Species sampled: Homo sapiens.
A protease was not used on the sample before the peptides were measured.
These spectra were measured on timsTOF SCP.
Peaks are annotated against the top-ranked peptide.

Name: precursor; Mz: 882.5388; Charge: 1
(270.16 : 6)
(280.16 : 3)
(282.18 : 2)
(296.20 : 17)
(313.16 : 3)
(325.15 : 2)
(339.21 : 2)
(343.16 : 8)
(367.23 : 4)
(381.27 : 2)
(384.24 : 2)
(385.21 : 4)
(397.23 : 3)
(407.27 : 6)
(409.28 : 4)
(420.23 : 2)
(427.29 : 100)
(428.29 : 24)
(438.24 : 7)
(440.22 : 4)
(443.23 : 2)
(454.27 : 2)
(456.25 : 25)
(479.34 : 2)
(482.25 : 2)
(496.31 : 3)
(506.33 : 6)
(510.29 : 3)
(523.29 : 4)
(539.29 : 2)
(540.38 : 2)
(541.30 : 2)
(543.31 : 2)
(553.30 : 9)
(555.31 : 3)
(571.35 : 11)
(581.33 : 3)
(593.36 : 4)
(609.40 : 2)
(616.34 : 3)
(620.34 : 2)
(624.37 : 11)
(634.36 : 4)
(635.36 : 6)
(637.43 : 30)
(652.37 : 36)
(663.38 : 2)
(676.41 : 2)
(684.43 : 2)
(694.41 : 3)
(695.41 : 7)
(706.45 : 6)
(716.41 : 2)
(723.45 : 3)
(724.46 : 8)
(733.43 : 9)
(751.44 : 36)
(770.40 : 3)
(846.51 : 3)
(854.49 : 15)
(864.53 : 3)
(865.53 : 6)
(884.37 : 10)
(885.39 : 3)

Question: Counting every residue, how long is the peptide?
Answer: It has 9 residues.

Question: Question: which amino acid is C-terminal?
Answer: Leucine or isoleucine, i.e. L/I.

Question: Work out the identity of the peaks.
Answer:
427.29	y4
540.38	y5
637.43	y6
724.46	y7
343.16	b4
456.25	b5
553.30	b6
652.37	b7
751.44	b8
409.28	y4-H2O
706.45	y7-H2O
325.15	b4-H2O
438.24	b5-H2O
634.36	b7-H2O
733.43	b8-H2O
624.37	a7
723.45	a8
864.53	precursor-H2O
296.20	PVV internal
385.21	SSPI internal
407.27	PIPV internal
506.33	PIPVV internal
428.29	y4 iso1

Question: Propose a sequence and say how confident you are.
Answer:
1. ASSPIPVVI (very strong, 99%)
Probable co-eluting peptide: TPLPTALGL (1+, m/z 882.54): b5 510.29, y6 571.35, b6 581.33, y7 684.43, b7 694.41